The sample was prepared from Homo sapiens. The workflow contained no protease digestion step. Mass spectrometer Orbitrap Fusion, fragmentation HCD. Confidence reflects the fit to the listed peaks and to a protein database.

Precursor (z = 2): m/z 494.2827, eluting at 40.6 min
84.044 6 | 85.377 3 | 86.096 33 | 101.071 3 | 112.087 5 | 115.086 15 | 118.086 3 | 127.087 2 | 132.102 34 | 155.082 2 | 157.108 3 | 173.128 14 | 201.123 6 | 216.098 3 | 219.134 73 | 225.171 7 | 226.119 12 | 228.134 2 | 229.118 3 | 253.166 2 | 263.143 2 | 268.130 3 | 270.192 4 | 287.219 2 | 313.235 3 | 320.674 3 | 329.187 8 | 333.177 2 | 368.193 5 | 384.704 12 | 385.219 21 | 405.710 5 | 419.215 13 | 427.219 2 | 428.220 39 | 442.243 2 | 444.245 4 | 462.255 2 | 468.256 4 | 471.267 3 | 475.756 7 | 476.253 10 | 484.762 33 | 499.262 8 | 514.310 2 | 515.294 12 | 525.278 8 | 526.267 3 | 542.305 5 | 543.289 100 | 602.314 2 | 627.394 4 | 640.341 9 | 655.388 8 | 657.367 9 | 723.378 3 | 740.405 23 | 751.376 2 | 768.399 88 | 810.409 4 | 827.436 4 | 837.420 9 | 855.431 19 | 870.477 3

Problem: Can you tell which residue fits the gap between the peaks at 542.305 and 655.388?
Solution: Observed difference: 113.083. Matching residue: leucine or isoleucine (L/I). Residue mass: 113.084.

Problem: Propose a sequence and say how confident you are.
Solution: RLANSISQV
How sure: high, 90%

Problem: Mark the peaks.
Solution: 219.13 b4-H2O++ | 86.10 immonium L/I | 525.28 b5-NH3 | 655.39 b6 | 84.04 immonium Q-NH3 | 542.31 b5 | 112.09 immonium R-NH3 | 627.39 a6 | 270.19 b2 | 870.48 b8 | 118.09 y1 | 229.12 y2-NH3 | 101.07 immonium Q | 313.24 a3 | 253.17 b2-NH3 | 514.31 a5 | 333.18 y3 | 228.13 y2-H2O | 263.14 b5-NH3++
Likely interfering peptide: RLDTGPQSL [z=2] - 132.10 y1 | 385.22 b3 | 444.25 y4 | 543.29 b5 | 602.31 y6 | 640.34 b6 | 768.40 b7 | 855.43 b8